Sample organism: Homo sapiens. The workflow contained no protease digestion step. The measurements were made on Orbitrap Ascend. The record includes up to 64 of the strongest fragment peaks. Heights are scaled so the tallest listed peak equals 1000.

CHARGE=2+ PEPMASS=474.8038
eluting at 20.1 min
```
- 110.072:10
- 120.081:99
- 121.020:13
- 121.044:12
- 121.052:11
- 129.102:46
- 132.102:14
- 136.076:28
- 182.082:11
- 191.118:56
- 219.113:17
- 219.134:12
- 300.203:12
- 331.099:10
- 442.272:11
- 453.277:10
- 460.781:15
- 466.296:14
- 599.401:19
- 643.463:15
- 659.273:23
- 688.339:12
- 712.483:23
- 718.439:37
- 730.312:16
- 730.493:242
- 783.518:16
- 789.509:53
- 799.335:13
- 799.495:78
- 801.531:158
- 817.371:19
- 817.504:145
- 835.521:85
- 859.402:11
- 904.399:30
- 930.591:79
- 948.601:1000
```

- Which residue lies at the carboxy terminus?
  Leucine or isoleucine (L/I)

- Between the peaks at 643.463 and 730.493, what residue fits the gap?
  The spacing comes out at 87.030. That corresponds to serine (S), residue mass 87.032.

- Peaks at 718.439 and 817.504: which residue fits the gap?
  A difference of 99.065 is observed; it matches valine (V), residue mass 99.068.

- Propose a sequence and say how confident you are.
  FASKRKVL (99%)

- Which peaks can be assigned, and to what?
  120.081 [imm. F], 132.102 [y(1)], 191.118 [a(2)], 219.113 [b(2)], 643.463 [y(5)], 712.483 [y(6)-H2O], 718.439 [b(6)], 730.493 [y(6)], 783.518 [y(7)-H2O], 789.509 [a(7)], 799.495 [b(7)-H2O], 801.531 [y(7)], 817.504 [b(7)], 948.601 [precursor]

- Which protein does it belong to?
  Cytochrome c oxidase subunit 1 (MT-CO1, P00395), residues 476 to 483.

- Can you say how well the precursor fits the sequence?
  By calculation the m/z is 474.8031, which means an error of +1.5 ppm.